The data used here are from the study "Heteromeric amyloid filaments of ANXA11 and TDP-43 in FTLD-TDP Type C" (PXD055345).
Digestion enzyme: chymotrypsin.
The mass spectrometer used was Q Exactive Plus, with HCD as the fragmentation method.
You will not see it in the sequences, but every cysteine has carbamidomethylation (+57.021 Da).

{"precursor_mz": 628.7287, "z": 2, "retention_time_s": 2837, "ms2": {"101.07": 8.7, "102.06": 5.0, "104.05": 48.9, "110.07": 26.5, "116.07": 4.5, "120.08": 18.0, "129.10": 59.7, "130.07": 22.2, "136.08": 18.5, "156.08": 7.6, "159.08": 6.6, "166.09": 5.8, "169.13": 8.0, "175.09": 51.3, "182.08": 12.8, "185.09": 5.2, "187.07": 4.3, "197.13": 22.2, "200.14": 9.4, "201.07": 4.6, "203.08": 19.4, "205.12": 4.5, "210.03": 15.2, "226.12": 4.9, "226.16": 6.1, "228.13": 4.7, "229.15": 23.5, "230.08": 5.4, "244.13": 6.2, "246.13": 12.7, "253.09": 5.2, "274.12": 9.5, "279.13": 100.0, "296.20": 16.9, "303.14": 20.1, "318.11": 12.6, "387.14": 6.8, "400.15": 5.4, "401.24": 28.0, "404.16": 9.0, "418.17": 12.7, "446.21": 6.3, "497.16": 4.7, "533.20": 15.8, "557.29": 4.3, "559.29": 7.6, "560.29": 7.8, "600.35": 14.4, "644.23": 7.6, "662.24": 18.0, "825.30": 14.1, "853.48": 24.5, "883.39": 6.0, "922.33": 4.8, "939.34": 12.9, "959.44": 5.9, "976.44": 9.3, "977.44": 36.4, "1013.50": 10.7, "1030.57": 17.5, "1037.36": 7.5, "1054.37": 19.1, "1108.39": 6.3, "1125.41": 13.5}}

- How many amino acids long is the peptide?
  The peptide has 10 residues.

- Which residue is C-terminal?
  It is phenylalanine (F).

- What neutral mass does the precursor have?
  The expression (m/z − 1.00728) × 2 evaluates to 1255.443 Da.

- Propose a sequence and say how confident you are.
  MADNYEDDHF
Probability correct: 0.99
Could also be: -

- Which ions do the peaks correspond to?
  {"166.09": "y1+", "303.14": "y2+", "418.17": "y3+", "533.20": "y4+", "662.24": "y5+", "825.30": "y6+", "939.34": "y7+", "1054.37": "y8+", "1125.41": "y9+", "203.08": "b2+", "318.11": "b3+", "644.23": "y5-H2O+", "922.33": "y7-NH3+", "1108.39": "y9-NH3+", "175.09": "a2+", "497.16": "internal EDDH", "102.06": "immonium E", "104.05": "immonium M", "110.07": "immonium H", "120.08": "immonium F", "136.08": "immonium Y"}

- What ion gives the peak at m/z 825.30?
  m/z 825.30 is labelled y6+, which refers to the last 6 residues (YEDDHF), charge 1+.

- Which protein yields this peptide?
  ELKS/Rab6-interacting/CAST family member 1 (ERC1, Q8IUD2), residues 983 to 992.

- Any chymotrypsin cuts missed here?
  1 in total, after Y5.